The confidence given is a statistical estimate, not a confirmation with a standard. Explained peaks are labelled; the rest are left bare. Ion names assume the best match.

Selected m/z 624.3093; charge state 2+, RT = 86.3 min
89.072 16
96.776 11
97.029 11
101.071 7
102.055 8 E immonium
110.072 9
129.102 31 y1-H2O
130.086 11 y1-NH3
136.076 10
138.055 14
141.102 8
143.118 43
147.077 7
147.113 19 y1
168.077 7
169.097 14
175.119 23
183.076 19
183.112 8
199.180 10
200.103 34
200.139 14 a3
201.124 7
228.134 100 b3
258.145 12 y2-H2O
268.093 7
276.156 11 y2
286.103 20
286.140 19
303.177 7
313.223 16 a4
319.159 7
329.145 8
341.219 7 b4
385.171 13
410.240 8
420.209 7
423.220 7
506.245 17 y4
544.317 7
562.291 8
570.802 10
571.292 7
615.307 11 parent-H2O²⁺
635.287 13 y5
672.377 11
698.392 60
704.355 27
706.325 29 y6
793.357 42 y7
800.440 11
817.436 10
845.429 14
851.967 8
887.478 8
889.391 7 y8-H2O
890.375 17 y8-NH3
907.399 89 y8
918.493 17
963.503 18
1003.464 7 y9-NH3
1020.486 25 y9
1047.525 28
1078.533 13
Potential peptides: {"GGLLNSAETEEK": "high, 99%"}
PTMs: none
Monoisotopic mass: 1246.6041 Da
Explained intensity: 44%
Cleavages seen: 8 of 11
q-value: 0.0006
Cleavage: one end was not made by the enzyme

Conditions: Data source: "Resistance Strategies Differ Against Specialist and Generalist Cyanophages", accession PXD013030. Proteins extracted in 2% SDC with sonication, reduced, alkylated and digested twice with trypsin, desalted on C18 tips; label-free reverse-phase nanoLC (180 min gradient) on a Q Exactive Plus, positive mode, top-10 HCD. Conditions of this sample: organism: Synechococcus; treatment: cyanophage infection. The peptides come from proteins digested with trypsin. The data were collected using HCD fragmentation.